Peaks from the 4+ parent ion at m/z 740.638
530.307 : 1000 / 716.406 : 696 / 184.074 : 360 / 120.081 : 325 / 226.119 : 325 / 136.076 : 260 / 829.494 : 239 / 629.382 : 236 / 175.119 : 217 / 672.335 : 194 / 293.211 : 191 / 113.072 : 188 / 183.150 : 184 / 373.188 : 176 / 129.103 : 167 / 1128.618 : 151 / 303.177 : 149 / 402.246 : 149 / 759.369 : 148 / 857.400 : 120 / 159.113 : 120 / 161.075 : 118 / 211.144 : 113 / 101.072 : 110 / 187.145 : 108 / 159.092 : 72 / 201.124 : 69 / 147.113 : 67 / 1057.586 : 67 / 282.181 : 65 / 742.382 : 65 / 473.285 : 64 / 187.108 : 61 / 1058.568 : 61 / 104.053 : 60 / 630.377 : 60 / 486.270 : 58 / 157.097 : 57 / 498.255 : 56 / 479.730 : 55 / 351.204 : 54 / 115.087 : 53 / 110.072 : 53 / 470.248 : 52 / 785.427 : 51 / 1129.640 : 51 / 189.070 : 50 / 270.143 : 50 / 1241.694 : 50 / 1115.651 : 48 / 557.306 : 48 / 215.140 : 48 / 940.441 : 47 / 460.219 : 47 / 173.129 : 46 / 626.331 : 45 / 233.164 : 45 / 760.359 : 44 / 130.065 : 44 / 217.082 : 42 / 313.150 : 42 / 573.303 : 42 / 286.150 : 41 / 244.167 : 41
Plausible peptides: {"GMPLASEMLDTISPQFLADLLSVGAVGAR": "90%"}
Chemical formula: C130H215N33O41S2
Theoretical neutral mass: 2958.5195 Da
Share of listed intensity explained: 69%
Bond coverage: 11 of 28
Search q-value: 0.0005
Protein: Phospho-2-dehydro-3-deoxyheptonate aldolase (aro-7, Q7SCQ0)
Organism: Neurospora crassa
Ion assignments:
imm. Q	101.072
imm. M	104.053
imm. F	120.081
internal VG-CO	129.103
internal VG	157.097
internal SV-CO	159.113
a2	161.075
internal IS-CO	173.129
y1	175.119
internal PL-CO	183.150
internal SV	187.108
internal TI-CO	187.145
b2	189.070
internal IS	201.124
internal PL	211.144
internal TI	215.140
internal SE	217.082
internal PQ	226.119
internal PLA	282.181
y3-NH3	286.150
y3	303.177
internal SPQ	313.150
internal PQF	373.188
y4	402.246
internal SPQF	460.219
b5	470.248
y5	473.285
internal PQFL	486.270
internal PLASE	498.255
y6	530.307
internal PQFLA	557.306
y7	629.382
internal PQFLAD	672.335
y8	716.406
y9	829.494
y11	1057.586

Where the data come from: Taxonomy: Neurospora crassa. Proteins were proteolysed with trypsin. Acquired on Q Exactive.